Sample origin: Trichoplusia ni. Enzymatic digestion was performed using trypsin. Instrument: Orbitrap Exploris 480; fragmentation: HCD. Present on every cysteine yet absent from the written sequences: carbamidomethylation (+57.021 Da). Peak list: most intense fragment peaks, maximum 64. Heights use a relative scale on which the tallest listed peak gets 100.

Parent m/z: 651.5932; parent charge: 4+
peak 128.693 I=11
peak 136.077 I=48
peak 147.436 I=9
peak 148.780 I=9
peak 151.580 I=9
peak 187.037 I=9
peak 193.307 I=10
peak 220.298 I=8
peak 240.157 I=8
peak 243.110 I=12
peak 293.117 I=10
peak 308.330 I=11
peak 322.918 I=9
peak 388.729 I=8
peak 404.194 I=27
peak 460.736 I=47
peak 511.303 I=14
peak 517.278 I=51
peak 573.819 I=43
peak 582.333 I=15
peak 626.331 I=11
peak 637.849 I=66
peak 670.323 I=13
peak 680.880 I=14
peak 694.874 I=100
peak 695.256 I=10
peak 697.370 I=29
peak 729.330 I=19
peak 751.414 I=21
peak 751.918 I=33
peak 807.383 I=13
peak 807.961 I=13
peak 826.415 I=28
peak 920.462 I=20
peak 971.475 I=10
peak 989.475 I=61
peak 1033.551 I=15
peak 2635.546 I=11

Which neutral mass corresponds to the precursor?
2602.344 Da, where the mass equals 4 times (m/z − 1.00728).

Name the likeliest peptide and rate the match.
[Gln->pyro-Glu]-QRVDSTHLLLQNLLYEADHLNK
Certainty: 99%

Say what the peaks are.
136.077 is Imm-Y, 243.110 is internal-QN, 293.117 is internal-YE, 404.194 is b7²⁺, 460.736 is b8²⁺, 511.303 is y4, 517.278 is b9²⁺, 573.819 is b10²⁺, 626.331 is y5, 637.849 is b11²⁺, 670.323 is b6, 694.874 is b12²⁺, 697.370 is y6, 751.414 is b13²⁺, 751.918 is b13²⁺ 13C, 807.383 is b7, 807.961 is b14²⁺, 826.415 is y7, 920.462 is b8, 971.475 is y8-H2O, 989.475 is y8, 1033.551 is b9

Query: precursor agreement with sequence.
m/z calculated: 651.5949. Resulting error: -2.6 ppm.

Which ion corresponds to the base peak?
The m/z 694.874 peak is b12²⁺, meaning the first 12 residues (QRVDSTHLLLQN), charge 2+.

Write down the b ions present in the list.
b6, b7, b8, b9, b10, b11, b12, b13 and b14.